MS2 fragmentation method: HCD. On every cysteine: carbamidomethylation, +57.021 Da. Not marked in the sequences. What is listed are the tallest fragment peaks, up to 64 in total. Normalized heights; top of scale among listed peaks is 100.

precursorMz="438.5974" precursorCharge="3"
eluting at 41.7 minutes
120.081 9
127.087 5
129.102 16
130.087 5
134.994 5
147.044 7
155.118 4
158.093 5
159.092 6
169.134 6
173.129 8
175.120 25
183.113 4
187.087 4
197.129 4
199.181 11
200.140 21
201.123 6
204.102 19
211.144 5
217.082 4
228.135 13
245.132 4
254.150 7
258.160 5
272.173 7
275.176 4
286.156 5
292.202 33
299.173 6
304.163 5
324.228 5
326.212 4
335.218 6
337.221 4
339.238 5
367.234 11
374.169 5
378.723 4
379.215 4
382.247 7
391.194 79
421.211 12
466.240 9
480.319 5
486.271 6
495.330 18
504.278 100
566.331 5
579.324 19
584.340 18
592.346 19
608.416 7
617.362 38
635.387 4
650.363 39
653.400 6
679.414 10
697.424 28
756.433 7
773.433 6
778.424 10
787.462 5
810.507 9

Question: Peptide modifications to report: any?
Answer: Negative.

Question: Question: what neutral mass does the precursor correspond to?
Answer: 1312.770 Da. Working: subtract the proton mass 1.00728 from the m/z, then multiply by 3.

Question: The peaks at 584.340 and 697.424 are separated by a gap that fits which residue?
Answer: The peaks are 113.084 apart, matching leucine or isoleucine (L/I) with residue mass 113.084.

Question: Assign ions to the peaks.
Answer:
| m/z | ion |
|---|---|
| 175.120 | y1 +R |
| 304.163 | y2 +E |
| 391.194 | y3 +S |
| 504.278 | y4 +L |
| 617.362 | y5 +L |
| 787.462 | y7 +GL |
| 584.340 | b6 |
| 697.424 | b7 +L |
| 810.507 | b8 +L |
| 158.093 | y1-NH3 |
| 286.156 | y2-H2O |
| 374.169 | y3-NH3 |
| 486.271 | y4-H2O |
| 566.331 | b6-H2O |
| 679.414 | b7-H2O |
| 169.134 | internal-PV-CO |
| 173.129 | internal-LS-CO |
| 183.113 | internal-LS-H2O |
| 197.129 | internal-PV |
| 201.123 | internal-LS |
| 217.082 | internal-SE |
| 254.150 | internal-PVG |
| 367.234 | internal-PVGL |
| 382.247 | internal-KPVG |
| 480.319 | internal-PVGLL |

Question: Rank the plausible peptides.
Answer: TTKPVGLLLSER
Estimated probability: 0.99

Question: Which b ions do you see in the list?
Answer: b6, b7 and b8.

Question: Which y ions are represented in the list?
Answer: y1, y2, y3, y4, y5 and y7.

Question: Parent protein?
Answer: BRCA2 and CDKN1A-interacting protein (BCCIP, Q9P287), residues 172 to 183.

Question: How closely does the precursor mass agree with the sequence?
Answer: The calculated value is m/z 438.5978, and the resulting error is -0.8 ppm.